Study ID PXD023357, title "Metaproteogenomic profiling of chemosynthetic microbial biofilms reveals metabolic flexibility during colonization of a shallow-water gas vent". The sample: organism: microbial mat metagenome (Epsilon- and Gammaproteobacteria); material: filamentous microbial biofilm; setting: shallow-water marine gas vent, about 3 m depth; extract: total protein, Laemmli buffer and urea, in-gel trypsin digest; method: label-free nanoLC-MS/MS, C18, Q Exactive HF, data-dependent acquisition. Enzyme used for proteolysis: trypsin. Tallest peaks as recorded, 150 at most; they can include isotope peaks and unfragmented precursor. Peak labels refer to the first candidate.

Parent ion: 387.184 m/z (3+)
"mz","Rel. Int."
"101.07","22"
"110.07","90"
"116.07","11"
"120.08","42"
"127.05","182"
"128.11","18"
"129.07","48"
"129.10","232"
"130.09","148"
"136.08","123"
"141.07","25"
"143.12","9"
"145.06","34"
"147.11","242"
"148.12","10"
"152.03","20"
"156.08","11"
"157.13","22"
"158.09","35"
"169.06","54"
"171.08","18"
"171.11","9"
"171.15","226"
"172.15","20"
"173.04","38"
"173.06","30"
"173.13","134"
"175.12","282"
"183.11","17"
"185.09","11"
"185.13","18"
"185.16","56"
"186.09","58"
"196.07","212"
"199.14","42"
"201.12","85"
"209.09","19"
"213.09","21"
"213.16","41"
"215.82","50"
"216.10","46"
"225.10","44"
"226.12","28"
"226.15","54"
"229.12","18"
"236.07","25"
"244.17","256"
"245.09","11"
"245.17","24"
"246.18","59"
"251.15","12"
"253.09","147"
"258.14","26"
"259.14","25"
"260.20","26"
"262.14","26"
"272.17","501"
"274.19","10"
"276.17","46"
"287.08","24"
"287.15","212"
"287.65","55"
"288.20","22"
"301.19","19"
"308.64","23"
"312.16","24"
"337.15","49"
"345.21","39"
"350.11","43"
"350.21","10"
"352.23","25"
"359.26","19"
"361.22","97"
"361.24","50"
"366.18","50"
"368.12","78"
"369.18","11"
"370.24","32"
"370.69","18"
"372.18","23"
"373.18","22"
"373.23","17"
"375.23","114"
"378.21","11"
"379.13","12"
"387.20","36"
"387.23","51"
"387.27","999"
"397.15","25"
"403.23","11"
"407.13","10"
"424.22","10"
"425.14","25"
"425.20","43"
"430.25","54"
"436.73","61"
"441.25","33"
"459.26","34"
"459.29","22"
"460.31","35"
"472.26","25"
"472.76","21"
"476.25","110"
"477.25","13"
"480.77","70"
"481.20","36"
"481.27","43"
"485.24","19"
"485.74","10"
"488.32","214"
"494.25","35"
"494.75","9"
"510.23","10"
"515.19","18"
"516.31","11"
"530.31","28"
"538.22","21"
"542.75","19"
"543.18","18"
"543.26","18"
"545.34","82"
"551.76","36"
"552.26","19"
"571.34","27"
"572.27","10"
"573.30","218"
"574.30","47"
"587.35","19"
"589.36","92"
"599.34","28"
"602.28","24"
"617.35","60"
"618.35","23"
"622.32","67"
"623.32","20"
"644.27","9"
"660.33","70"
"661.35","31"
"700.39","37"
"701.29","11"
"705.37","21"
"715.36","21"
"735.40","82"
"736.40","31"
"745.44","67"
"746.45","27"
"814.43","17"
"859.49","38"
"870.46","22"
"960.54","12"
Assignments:
147.11 y1 +K
244.17 y2 +P
345.21 y3 +T
459.26 y4 +N
622.32 y5 +Y
735.40 y6 +L
436.73 y7(2+) +H
494.25 y8(2+) +D
551.76 y9(2+) +D
173.06 b2 +GD
425.14 b4 +DH
538.22 b5 +L
701.29 b6 +Y
129.10 y1-18
130.09 y1-17
226.15 y2-18
441.25 y4-18
485.24 y8-18(2+)
485.74 y8-17(2+)
542.75 y9-18(2+)
407.13 b4-18
145.06 a2
397.15 a4
510.23 a5
366.18 internal-DHL
368.12 internal-DDH
481.20 internal-DDHL
110.07 immonium H
136.08 immonium Y
148.12 y1 13C
245.17 y2 13C
494.75 y8(2+) 13C
543.26 y9-18(2+) 13C
552.26 y9(2+) 13C
623.32 y5 13C
736.40 y6 13C
Peptide: GDDHLYNTPK (confidence 99%)
Molecular formula: C50H74N14O18
Share of listed intensity explained: 23%
Bonds covered: 9 of 9
Measured neutral mass: 1158.530 Da